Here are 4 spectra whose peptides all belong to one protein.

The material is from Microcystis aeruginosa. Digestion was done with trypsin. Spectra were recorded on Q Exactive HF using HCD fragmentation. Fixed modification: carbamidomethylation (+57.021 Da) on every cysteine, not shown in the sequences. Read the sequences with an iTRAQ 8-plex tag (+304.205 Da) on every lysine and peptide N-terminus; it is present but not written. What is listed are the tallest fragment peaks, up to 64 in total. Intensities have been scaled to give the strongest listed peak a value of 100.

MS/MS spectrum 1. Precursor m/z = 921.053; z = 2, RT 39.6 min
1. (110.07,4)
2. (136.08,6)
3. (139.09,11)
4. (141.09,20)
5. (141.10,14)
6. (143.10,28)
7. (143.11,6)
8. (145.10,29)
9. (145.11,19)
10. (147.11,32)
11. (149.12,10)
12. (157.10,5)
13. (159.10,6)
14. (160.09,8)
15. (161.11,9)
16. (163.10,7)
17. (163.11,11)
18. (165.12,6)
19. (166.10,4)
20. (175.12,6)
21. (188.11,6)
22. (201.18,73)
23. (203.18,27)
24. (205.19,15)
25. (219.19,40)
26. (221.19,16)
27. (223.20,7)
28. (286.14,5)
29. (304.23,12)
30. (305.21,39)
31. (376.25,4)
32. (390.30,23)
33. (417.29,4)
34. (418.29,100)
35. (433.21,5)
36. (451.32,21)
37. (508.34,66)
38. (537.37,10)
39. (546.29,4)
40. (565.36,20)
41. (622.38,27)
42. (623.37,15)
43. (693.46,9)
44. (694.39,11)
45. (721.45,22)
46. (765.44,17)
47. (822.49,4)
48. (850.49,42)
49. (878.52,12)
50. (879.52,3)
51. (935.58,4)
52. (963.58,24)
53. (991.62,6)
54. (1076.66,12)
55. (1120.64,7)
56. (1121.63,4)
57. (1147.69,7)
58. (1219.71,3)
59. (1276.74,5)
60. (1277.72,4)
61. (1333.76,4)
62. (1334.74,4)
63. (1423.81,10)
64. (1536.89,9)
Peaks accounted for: 418.29 is b1, 508.34 is y2, 850.49 is b5, 305.21 is intact tag, 622.38 is b3, 963.58 is b6, 390.30 is a1, 721.45 is b4, 451.32 is y1, 565.36 is b2, 765.44 is y5, 623.37 is y3, 1076.66 is b7, 878.52 is y6, 694.39 is y4, 1423.81 is y11, 537.37 is a2, 693.46 is a4, 1147.69 is b8, 1120.64 is y8, 1276.74 is y10, 433.21 is int(FGVE), 157.10 is int(GV), 286.14 is int(GVE), 1333.76 is b10, 822.49 is a5, 1219.71 is y9
Candidate peptides:
  IFGVEIIAADGK, very high

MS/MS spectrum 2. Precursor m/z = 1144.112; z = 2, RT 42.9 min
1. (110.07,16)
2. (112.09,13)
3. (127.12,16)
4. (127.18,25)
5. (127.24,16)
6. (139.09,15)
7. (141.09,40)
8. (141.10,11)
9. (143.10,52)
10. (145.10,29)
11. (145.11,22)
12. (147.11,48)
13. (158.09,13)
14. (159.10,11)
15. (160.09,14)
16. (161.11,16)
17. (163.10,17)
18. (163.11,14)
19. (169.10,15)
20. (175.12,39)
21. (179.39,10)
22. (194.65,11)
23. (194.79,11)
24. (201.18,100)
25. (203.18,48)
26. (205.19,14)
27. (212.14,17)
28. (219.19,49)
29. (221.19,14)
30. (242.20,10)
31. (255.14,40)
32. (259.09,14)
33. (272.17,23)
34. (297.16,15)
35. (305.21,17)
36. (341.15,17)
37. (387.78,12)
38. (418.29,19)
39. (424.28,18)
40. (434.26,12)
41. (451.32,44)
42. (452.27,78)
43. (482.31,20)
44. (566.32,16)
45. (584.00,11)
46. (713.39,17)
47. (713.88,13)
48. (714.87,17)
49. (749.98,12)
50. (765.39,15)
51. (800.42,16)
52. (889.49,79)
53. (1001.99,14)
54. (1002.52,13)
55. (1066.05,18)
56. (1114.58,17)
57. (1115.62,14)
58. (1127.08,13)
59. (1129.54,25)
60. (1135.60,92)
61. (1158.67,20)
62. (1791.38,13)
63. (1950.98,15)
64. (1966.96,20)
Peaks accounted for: 1135.60 is precursor-NH3^2, 889.49 is y7, 452.27 is b1, 255.14 is y2-NH3, 175.12 is y1, 1129.54 is b7, 272.17 is y2, 482.31 is y4, 1158.67 is y9, 424.28 is a1, 713.39 is b3, 566.32 is b2, 800.42 is b4, 112.09 is Imm-R-NH3, 158.09 is y1-NH3
Candidate peptides:
  FNFSAEELRPYFPLPR, very high

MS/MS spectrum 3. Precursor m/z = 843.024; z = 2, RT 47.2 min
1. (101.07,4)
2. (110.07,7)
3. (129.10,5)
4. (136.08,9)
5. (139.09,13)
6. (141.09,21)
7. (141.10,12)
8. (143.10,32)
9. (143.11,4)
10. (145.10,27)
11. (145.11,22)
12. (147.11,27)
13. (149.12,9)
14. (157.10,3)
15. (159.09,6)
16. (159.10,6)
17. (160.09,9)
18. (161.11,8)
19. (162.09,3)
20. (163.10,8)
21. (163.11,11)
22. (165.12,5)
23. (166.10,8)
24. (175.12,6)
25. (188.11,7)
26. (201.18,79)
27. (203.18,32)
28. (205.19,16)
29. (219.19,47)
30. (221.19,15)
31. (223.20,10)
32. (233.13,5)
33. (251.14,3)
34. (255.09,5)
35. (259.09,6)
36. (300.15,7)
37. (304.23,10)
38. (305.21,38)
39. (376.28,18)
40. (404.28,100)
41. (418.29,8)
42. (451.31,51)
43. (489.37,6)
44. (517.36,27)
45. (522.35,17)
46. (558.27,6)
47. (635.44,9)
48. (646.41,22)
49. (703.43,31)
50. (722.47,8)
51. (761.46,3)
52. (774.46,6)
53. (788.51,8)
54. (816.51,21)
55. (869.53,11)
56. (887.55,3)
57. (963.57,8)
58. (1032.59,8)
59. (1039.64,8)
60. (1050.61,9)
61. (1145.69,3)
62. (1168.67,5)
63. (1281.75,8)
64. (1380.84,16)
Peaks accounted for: 404.28 is b1, 451.31 is y1, 305.21 is intact tag, 703.43 is b4, 517.36 is b2, 646.41 is b3, 816.51 is b5, 376.28 is a1, 522.35 is y2, 869.53 is y5, 635.44 is y3, 1050.61 is b7, 1039.64 is y7, 722.47 is y4, 1032.59 is b7-H2O, 1281.75 is y9, 963.57 is b6, 788.51 is a5, 300.15 is int(LEG), 489.37 is a2, 1168.67 is y8, 1145.69 is b8-H2O
Candidate peptides:
  VLEGIFSLAK, very high

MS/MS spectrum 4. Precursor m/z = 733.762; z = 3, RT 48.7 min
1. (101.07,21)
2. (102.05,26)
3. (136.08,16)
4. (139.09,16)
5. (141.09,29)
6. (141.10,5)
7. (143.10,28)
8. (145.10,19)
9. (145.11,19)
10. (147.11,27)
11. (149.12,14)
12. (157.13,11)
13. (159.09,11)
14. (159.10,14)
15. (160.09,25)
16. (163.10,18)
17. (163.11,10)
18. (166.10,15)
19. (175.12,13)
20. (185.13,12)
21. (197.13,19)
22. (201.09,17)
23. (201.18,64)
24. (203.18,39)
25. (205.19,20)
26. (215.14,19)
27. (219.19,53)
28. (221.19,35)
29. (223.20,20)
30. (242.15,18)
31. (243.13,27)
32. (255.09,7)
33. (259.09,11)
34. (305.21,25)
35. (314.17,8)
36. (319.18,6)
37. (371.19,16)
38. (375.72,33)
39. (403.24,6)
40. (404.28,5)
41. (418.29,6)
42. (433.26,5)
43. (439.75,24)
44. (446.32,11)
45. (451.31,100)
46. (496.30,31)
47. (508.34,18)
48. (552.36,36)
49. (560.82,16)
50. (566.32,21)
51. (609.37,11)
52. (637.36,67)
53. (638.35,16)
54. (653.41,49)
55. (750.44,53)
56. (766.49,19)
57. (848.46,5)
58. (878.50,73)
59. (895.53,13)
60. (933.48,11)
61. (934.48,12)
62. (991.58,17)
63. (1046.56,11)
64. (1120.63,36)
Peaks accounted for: 451.31 is y1, 878.50 is b5, 637.36 is b3, 750.44 is b4, 653.41 is y3, 552.36 is y2, 1120.63 is b7, 102.05 is Imm-E, 305.21 is intact tag, 439.75 is y5-NH3^2, 101.07 is Imm-Q, 566.32 is b2, 766.49 is y4, 991.58 is b6, 371.19 is int(QLE), 895.53 is y5, 609.37 is a3, 314.17 is int(ELA)
Candidate peptides:
  FNAIQLELAEITTK, very high

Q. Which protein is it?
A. oligopeptidase A (MAE_12310, B0JT09).

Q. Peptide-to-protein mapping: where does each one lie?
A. FNAIQLELAEITTK (154-167), FNFSAEELRPYFPLPR (346-361), VLEGIFSLAK (362-371), IFGVEIIAADGK (373-384).

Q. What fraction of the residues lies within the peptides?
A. The peptides cover 52 of the 683 residues, i.e. 8%.